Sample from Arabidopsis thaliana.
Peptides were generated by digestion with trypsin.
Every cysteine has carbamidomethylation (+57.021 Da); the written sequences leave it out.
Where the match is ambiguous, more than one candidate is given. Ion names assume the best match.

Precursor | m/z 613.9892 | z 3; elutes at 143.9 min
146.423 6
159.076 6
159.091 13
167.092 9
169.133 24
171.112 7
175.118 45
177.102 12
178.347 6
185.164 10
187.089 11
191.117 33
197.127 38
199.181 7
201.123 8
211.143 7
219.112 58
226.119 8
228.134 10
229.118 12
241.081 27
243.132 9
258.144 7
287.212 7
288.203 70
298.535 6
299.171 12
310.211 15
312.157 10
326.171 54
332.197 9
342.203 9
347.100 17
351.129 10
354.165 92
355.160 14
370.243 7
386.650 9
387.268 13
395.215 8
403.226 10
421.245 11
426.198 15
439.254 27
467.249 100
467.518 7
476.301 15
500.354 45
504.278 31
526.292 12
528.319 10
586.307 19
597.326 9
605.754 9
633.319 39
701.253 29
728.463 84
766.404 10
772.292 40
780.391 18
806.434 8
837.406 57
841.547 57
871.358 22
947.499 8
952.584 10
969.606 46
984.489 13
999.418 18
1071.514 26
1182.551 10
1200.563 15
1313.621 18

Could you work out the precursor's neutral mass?
1838.946 Da [(m/z − 1.00728) × 3].

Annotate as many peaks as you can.
728.463 -> y6; 288.203 -> y2; 841.547 -> y7; 969.606 -> y8; 500.354 -> y4; 175.118 -> y1; 772.292 -> b7; 701.253 -> b6; 871.358 -> b8; 999.418 -> b9; 347.100 -> b3; 476.301 -> y8-H2O^2+; 426.198 -> int(PQEA); 355.160 -> int(PQE); 387.268 -> y3; 299.171 -> int(AVQ); 952.584 -> y8-NH3; 342.203 -> int(ILD); 370.243 -> y3-NH3; 159.076 -> a2

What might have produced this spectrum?
ADCPQEAVQILDIVLR
Posterior probability: 90%
Further peaks fit a co-eluting peptide: AFLPVIESFGFETDLR (3+, m/z 614.32): 219.112 -> b2; 332.197 -> b3; 403.226 -> y3; 504.278 -> y4; 528.319 -> b5; 633.319 -> y5; 780.391 -> y6; 837.406 -> y7